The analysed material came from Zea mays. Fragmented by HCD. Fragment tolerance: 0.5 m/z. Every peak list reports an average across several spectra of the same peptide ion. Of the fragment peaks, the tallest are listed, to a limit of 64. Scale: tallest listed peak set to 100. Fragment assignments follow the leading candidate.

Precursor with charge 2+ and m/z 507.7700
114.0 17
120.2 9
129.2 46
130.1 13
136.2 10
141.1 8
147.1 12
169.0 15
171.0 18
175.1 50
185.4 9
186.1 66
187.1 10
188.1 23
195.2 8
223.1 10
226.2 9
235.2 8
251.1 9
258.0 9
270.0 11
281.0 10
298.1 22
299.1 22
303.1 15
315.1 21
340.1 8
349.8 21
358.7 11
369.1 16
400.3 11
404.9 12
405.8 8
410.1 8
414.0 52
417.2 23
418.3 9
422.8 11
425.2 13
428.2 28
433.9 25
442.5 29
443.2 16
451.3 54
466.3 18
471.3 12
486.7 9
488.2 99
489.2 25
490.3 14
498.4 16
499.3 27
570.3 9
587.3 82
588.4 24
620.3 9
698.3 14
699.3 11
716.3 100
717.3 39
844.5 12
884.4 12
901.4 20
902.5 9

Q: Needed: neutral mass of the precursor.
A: 1013.525 Da = 2 × (m/z − 1.00728).

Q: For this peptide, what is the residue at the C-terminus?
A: R, arginine.

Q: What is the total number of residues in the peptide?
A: Residues: 9.

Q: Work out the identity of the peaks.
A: 175.1 -> y1, 303.1 -> y2, 417.2 -> y3, 488.2 -> y4, 587.3 -> y5, 716.3 -> y6, 358.7 -> y6²⁺, 844.5 -> y7, 422.8 -> y7²⁺, 901.4 -> y8, 451.3 -> y8²⁺, 114.0 -> b1, 171.0 -> b2, 299.1 -> b3, 428.2 -> b4, 471.3 -> y4-NH3, 884.4 -> y8-NH3, 281.0 -> b3-H2O, 410.1 -> b4-H2O, 570.3 -> y5-NH3 or a6, 418.3 -> y3 13C, 489.2 -> y4 13C, 588.4 -> y5 13C, 717.3 -> y6 13C, 902.5 -> y8 13C

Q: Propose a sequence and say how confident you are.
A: {"[Acetyl]-AGQEVANKR": "99%"}

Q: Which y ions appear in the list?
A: y1, y2, y3, y4, y5, y6, y7 and y8.

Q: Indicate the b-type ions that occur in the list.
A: b1, b2, b3 and b4.

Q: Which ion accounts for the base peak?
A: m/z 716.3 = y6; the last 6 residues (EVANKR), charge 1+.